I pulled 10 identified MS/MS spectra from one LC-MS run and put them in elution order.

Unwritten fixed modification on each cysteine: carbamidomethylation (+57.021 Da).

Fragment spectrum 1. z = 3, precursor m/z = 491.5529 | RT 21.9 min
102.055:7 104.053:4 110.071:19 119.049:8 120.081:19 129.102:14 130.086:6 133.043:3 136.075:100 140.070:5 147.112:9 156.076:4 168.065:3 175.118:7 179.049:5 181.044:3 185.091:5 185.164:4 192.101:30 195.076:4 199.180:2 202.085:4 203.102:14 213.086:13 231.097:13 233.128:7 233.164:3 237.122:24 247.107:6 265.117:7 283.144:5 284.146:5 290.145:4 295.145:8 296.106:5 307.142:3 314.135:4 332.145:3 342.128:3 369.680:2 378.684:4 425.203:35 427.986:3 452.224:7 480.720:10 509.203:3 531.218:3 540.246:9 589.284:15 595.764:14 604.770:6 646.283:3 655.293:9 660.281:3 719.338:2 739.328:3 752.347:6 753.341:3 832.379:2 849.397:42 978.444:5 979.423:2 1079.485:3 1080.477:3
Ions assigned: 102.055 -> Imm-E, 110.071 -> Imm-H, 136.075 -> Imm-Y, 175.118 -> y1, 203.102 -> int TE-CO, 213.086 -> int TE-H2O, 231.097 -> int TE, 237.122 -> a2, 247.107 -> b2-H2O, 265.117 -> b2, 295.145 -> y4++, 314.135 -> int TET-H2O, 332.145 -> int TET, 425.203 -> y6++, 452.224 -> y3, 480.720 -> y7-H2O++, 540.246 -> y8++, 589.284 -> y4, 595.764 -> y9-H2O++, 604.770 -> y9++, 646.283 -> y10-H2O++, 655.293 -> y10++, 752.347 -> y5, 832.379 -> y6-NH3, 849.397 -> y6, 978.444 -> y7, 1079.485 -> y8
Interpretation: YTETEPYHNYR [very high]
Monoisotopic mass: 1471.6368 Da; Explained intensity: 66%

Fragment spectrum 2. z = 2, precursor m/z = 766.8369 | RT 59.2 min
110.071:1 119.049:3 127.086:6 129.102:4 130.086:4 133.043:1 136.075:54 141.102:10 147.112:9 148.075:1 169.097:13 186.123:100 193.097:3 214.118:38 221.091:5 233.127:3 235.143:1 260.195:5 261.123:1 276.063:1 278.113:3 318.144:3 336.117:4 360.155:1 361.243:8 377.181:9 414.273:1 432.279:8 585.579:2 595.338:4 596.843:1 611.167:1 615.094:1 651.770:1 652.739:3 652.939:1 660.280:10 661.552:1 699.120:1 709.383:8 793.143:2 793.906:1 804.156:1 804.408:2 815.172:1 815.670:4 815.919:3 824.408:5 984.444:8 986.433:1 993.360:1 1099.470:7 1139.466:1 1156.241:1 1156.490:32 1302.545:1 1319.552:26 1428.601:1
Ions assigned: 129.102 -> y1-H2O, 130.086 -> y1-NH3, 133.043 -> Imm-C(cam), 136.075 -> Imm-Y, 147.112 -> y1, 186.123 -> a2, 193.097 -> int YG-CO, 214.118 -> b2, 221.091 -> int YG, 260.195 -> y2, 276.063 -> int DC, 278.113 -> int NY, 336.117 -> int YGD, 360.155 -> b3-NH3, 361.243 -> y3, 377.181 -> b3, 414.273 -> y4-H2O, 432.279 -> y4, 595.338 -> y5, 651.770 -> y11-NH3++, 660.280 -> y11++, 709.383 -> y6, 824.408 -> y7, 984.444 -> y8, 1099.470 -> y9, 1139.466 -> y10-NH3, 1156.490 -> y10, 1319.552 -> y11
Interpretation: NVYGDCDNYATLK [very high]
Monoisotopic mass: 1531.6613 Da; Explained intensity: 83%

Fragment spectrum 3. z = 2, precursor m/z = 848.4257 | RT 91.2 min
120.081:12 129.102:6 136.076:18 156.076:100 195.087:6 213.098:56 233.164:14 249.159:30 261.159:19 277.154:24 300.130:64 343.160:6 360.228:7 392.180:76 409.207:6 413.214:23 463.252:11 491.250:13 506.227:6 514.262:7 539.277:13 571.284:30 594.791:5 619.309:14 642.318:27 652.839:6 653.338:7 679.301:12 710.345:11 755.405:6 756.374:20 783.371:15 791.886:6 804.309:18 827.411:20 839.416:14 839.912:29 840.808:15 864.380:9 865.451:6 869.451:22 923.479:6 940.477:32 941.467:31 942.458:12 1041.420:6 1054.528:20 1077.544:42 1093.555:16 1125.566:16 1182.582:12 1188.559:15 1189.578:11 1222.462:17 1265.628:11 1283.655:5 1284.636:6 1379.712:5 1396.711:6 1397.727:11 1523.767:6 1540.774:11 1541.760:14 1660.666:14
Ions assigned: 136.076 -> Imm-Y, 156.076 -> y1, 195.087 -> y2-H2O, 213.098 -> y2, 249.159 -> a2, 277.154 -> b2, 300.130 -> y3, 343.160 -> int DVQ, 392.180 -> b3, 413.214 -> y4, 463.252 -> a4, 491.250 -> b4, 506.227 -> int YDVQ, 514.262 -> y5, 539.277 -> y11++, 571.284 -> y6, 594.791 -> y12-NH3++, 619.309 -> b5, 642.318 -> y7, 652.839 -> y13++, 653.338 -> y13++ 13C, 710.345 -> y14++, 755.405 -> y8, 756.374 -> b6, 783.371 -> y15-NH3++, 791.886 -> y15++, 827.411 -> b7, 839.416 -> precursor-H2O++, 839.912 -> precursor-NH3++, 869.451 -> y9, 940.477 -> y10, 1054.528 -> b9, 1077.544 -> y11, 1125.566 -> b10, 1182.582 -> b11, 1188.559 -> y12-NH3, 1265.628 -> b12-H2O, 1283.655 -> b12, 1379.712 -> b13-NH3, 1396.711 -> b13, 1523.767 -> b15-NH3, 1540.774 -> b15
Interpretation: IYDVQHANLAGTLSGH [very high]
Monoisotopic mass: 1694.8376 Da; Explained intensity: 76%

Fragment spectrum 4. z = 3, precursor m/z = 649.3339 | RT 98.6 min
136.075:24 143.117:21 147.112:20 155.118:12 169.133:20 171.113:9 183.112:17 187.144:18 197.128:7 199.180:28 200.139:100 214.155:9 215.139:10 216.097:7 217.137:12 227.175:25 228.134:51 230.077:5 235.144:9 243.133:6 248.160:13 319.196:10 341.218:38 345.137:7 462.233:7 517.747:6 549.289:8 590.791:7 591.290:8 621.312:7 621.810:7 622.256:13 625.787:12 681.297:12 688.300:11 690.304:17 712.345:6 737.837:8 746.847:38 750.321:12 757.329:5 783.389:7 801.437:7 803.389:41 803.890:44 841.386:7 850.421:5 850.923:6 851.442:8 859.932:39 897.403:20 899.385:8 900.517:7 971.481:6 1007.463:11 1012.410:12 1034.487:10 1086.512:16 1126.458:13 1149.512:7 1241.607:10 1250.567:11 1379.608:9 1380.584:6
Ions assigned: 136.075 -> Imm-Y, 147.112 -> y1, 199.180 -> int LI-CO, 200.139 -> a2, 215.139 -> int IE-CO, 227.175 -> int LI, 228.134 -> b2, 243.133 -> int IE, 248.160 -> y2, 319.196 -> y3, 341.218 -> b3, 517.747 -> y9++, 549.289 -> y5, 625.787 -> y11++, 681.297 -> y12-H2O++, 690.304 -> y12++, 712.345 -> y6, 737.837 -> y13-H2O++, 746.847 -> y13++, 783.389 -> y7, 803.389 -> y14++, 803.890 -> y14++ 13C, 850.923 -> y15-H2O++, 859.932 -> y15++, 1034.487 -> y9, 1149.512 -> y10, 1250.567 -> y11, 1379.608 -> y12
Interpretation: NLIIIETDHNAYTEATK [very high]
Monoisotopic mass: 1944.9793 Da; Explained intensity: 62%

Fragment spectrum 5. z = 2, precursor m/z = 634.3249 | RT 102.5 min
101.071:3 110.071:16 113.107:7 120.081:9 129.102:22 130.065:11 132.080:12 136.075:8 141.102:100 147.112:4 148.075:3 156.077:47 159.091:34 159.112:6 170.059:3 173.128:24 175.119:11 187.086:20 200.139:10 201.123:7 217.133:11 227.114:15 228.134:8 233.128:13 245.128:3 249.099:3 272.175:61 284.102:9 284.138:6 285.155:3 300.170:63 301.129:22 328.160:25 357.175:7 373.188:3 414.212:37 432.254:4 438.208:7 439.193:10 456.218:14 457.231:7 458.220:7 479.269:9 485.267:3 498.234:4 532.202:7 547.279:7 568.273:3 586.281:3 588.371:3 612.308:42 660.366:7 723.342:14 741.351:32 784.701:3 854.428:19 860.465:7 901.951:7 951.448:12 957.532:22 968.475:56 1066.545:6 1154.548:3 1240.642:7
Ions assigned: 101.071 -> Imm-Q, 110.071 -> Imm-H, 156.077 -> y1, 159.091 -> Imm-W, 200.139 -> int NL-CO, 227.114 -> y2, 228.134 -> int NL, 272.175 -> a2, 285.155 -> int GVQ, 300.170 -> b2, 301.129 -> int WN, 328.160 -> y3, 357.175 -> int NLE, 414.212 -> b3, 438.208 -> y4-H2O, 439.193 -> y4-NH3, 456.218 -> y4, 612.308 -> y6, 723.342 -> y7-H2O, 741.351 -> y7, 854.428 -> y8, 951.448 -> y9-NH3, 968.475 -> y9, 1154.548 -> y10
Interpretation: IWNLEGVQTAH [very high]
Monoisotopic mass: 1266.6357 Da; Explained intensity: 58%

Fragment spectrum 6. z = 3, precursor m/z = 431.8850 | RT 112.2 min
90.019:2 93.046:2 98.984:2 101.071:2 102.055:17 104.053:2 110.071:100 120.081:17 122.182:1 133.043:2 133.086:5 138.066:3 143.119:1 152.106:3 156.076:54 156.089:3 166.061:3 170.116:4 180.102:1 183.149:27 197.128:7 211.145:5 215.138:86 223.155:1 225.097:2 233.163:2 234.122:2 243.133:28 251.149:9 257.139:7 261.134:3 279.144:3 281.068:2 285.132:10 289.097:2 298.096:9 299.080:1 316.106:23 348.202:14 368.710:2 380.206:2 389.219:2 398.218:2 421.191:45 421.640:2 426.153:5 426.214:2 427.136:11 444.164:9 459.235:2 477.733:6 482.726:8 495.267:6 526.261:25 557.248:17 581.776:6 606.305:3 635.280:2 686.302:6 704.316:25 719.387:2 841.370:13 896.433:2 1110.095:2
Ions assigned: 101.071 -> Imm-Q, 102.055 -> Imm-E, 110.071 -> Imm-H, 120.081 -> Imm-F, 133.043 -> Imm-C(cam), 138.066 -> y1-H2O, 156.076 -> y1, 183.149 -> int PL-CO, 211.145 -> int PL, 215.138 -> a2, 223.155 -> int LH-CO, 243.133 -> b2, 251.149 -> int LH, 257.139 -> int HF-CO, 285.132 -> int HF, 289.097 -> int QC, 298.096 -> y2-H2O, 316.106 -> y2, 348.202 -> int PLH, 389.219 -> int FLQ, 398.218 -> int LHF, 421.191 -> y6++, 426.153 -> y3-H2O, 427.136 -> y3-NH3, 444.164 -> y3, 477.733 -> y7++, 495.267 -> int PLHF, 526.261 -> y8++, 557.248 -> y4, 581.776 -> y9-H2O++, 704.316 -> y5, 719.387 -> b6-H2O, 841.370 -> y6
Interpretation: LEPLHFLQCH [very high]
Monoisotopic mass: 1292.6336 Da; Explained intensity: 88%

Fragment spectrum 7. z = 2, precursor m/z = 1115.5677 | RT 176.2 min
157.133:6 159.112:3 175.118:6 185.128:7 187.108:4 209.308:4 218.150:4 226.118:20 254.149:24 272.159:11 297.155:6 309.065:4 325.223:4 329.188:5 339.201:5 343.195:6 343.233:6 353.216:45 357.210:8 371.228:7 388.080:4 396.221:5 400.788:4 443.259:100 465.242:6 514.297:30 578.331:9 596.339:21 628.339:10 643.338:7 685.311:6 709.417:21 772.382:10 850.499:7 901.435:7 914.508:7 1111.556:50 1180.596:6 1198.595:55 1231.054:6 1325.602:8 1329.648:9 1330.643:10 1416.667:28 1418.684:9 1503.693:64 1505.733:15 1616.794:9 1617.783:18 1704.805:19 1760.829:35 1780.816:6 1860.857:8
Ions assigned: 157.133 -> a2, 159.112 -> int SV-CO, 185.128 -> b2, 187.108 -> int SV, 218.150 -> y2, 226.118 -> int PQ, 254.149 -> b3-H2O, 272.159 -> b3, 297.155 -> int APQ, 343.195 -> int SVVG, 343.233 -> a4, 353.216 -> b4-H2O, 357.210 -> int VGSL, 371.228 -> b4, 443.259 -> y4, 514.297 -> y5, 596.339 -> b7-H2O, 643.338 -> y6, 709.417 -> b8-H2O, 772.382 -> y7, 901.435 -> y8, 1111.556 -> y10, 1180.596 -> y11-H2O, 1198.595 -> y11, 1329.648 -> y12, 1330.643 -> y12 13C, 1416.667 -> y13, 1503.693 -> y14, 1616.794 -> y15, 1760.829 -> y17
Interpretation: AISVVGSLSSMSPLEEEAPQAK [very high]
Monoisotopic mass: 2229.1199 Da; Explained intensity: 78%

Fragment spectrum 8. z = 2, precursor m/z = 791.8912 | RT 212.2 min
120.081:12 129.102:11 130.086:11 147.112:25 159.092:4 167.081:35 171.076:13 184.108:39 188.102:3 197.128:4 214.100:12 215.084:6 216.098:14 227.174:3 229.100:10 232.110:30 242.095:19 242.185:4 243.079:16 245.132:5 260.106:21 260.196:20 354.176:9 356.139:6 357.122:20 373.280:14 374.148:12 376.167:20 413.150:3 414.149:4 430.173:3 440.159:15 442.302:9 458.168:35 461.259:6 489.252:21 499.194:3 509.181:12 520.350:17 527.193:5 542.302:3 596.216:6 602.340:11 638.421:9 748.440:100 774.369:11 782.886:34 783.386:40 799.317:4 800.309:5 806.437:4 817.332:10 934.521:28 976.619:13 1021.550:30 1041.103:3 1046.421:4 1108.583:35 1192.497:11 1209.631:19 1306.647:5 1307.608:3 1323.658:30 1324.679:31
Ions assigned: 120.081 -> Imm-F, 129.102 -> y1-H2O, 130.086 -> y1-NH3, 147.112 -> y1, 159.092 -> Imm-W, 188.102 -> int NT-CO, 216.098 -> int NT, 227.174 -> int LL, 229.100 -> int PM, 232.110 -> a2, 242.095 -> b2-H2O, 242.185 -> y2-H2O, 243.079 -> b2-NH3, 260.106 -> b2, 260.196 -> y2, 356.139 -> b3-H2O, 357.122 -> b3-NH3, 373.280 -> y3, 374.148 -> b3, 376.167 -> int PMF, 458.168 -> b4-NH3, 489.252 -> int PMFL, 520.350 -> y4, 602.340 -> int PMFLL, 748.440 -> y6, 782.886 -> precursor-H2O++, 783.386 -> precursor-H2O++ 13C, 817.332 -> b7-H2O, 934.521 -> y7, 1021.550 -> y8, 1108.583 -> y9, 1192.497 -> b10-H2O, 1209.631 -> y10, 1306.647 -> y11-NH3
Interpretation: QMNTSSWPMFLLK [very high]
Monoisotopic mass: 1581.7684 Da; Explained intensity: 69%

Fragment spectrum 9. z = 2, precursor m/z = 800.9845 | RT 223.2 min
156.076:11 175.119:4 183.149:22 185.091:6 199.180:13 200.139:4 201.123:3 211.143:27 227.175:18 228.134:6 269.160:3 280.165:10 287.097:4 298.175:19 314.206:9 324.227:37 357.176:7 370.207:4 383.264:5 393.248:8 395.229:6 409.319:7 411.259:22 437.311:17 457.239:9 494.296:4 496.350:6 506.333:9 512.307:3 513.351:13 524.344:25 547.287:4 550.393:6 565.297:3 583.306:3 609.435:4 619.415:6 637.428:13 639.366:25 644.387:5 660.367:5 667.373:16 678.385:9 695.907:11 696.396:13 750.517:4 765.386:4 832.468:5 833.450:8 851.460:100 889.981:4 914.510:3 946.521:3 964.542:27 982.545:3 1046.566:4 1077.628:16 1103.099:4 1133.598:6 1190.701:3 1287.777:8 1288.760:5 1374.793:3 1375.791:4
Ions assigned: 156.076 -> y1, 183.149 -> int PI-CO, 185.091 -> int SP, 199.180 -> a2, 201.123 -> int LS, 211.143 -> int PI, 227.175 -> b2, 269.160 -> y2, 280.165 -> int LSP-H2O, 298.175 -> int LSP, 314.206 -> b3, 324.227 -> int PIL, 370.207 -> y3, 383.264 -> a4, 393.248 -> b4-H2O, 395.229 -> int LPSP, 411.259 -> b4, 437.311 -> int PILL, 457.239 -> y4, 496.350 -> a5, 506.333 -> b5-H2O, 512.307 -> int PISTL, 524.344 -> b5, 583.306 -> int PSPIST, 609.435 -> a6, 619.415 -> b6-H2O, 637.428 -> b6, 644.387 -> y12++, 667.373 -> y6, 750.517 -> b7, 833.450 -> y8-H2O, 851.460 -> y8, 946.521 -> y9-H2O, 964.542 -> y9, 1077.628 -> y10, 1190.701 -> y11, 1287.777 -> y12, 1374.793 -> y13, 1375.791 -> y13 13C
Interpretation: LLSPILLPSPISTLH [very high]
Monoisotopic mass: 1599.9600 Da; Explained intensity: 76%

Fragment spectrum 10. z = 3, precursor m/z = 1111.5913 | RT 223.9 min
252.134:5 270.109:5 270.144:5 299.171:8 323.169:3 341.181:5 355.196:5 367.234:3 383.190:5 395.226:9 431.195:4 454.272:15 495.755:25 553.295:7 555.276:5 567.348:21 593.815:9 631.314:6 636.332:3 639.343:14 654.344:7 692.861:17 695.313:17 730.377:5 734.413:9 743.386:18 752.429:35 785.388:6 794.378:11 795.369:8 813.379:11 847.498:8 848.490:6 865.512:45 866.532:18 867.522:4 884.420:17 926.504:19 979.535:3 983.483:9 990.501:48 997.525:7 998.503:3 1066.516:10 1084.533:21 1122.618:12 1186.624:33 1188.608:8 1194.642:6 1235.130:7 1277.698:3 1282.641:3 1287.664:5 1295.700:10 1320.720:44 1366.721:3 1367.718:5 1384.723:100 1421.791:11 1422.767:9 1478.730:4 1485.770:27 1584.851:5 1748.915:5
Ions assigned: 252.134 -> int PAT-H2O, 270.109 -> int PDG, 270.144 -> int PAT, 299.171 -> b3, 341.181 -> int PATA, 383.190 -> int PDGL, 395.226 -> int PTPV, 431.195 -> int PTMT, 495.755 -> y9++, 553.295 -> int PDGLAV, 567.348 -> int PATALL, 593.815 -> y11++, 631.314 -> y6-CH4SO, 639.343 -> b7, 692.861 -> y13++, 695.313 -> y6, 734.413 -> b8-H2O, 743.386 -> y14++, 752.429 -> b8, 794.378 -> y7, 847.498 -> b9-H2O, 848.490 -> b9-NH3, 865.512 -> b9, 926.504 -> y9-CH4SO, 990.501 -> y9, 1122.618 -> y11-CH4SO, 1186.624 -> y11, 1194.642 -> b12, 1277.698 -> b13-H2O, 1287.664 -> y12, 1295.700 -> b13, 1320.720 -> y13-CH4SO, 1366.721 -> y13-H2O, 1384.723 -> y13, 1485.770 -> y14, 1584.851 -> y15, 1748.915 -> b18
Interpretation: GQIPATALLPTMTPDGLAVTPTPVPVVGSQM[Oxidation]TR [high]
Monoisotopic mass: 3331.7520 Da; Explained intensity: 75%

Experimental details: The sample material stems from Homo sapiens. These are HCD spectra.